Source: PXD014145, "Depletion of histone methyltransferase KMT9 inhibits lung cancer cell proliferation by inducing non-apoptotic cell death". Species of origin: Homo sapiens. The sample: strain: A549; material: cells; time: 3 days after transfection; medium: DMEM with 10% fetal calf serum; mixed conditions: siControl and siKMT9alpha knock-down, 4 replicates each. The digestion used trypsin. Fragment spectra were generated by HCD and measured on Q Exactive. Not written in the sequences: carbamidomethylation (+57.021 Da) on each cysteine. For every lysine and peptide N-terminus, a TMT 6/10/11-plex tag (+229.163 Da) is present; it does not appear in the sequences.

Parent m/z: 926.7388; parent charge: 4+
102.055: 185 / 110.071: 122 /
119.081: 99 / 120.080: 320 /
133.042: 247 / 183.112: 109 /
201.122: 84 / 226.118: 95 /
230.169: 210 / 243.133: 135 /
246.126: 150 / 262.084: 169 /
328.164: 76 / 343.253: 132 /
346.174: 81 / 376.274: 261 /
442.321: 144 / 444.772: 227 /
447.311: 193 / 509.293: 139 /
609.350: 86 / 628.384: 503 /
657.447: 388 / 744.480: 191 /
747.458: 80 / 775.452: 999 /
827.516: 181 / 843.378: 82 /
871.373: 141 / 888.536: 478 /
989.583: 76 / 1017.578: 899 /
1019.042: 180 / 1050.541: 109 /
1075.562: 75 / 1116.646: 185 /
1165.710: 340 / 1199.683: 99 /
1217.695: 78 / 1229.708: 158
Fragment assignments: 376.274 -> y1, 447.311 -> y2, 657.447 -> y4, 744.480 -> y5, 1229.708 -> y9, 1050.541 -> y16²⁺, 343.253 -> b1, 442.321 -> b2, 628.384 -> b4, 775.452 -> b5, 888.536 -> b6, 1017.578 -> b7, 1116.646 -> b8, 1217.695 -> b9, 827.516 -> y6-CH4SO, 1165.710 -> y9-CH4SO, 1199.683 -> b9-H2O, 747.458 -> a5, 989.583 -> a7, 183.112 -> VT-H2O internal, 201.122 -> VT internal, 226.118 -> PQ internal, 243.133 -> LE internal, 262.084 -> TC internal, 328.164 -> PTF-H2O internal, 346.174 -> PTF internal, 102.055 -> immonium E, 110.071 -> immonium H, 120.080 -> immonium F, 133.042 -> immonium C(cam), 230.169 -> intact tag
Top candidate: LVGEFLEVTCINPTFICDHPQIM[+15.9949]SPLAK
Certainty: 99%
Modified residues: oxidation on M23; Monoisotopic mass: 3702.9229 Da; Share of listed intensity explained: 86%; Backbone bonds with an ion: 14 of 27; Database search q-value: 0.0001; Taxon: Homo sapiens; Measured neutral mass: 3702.926 Da; Residues the ladder does not order: G3-E4, C10-N12, P13-H19, P20-M23, P25-L26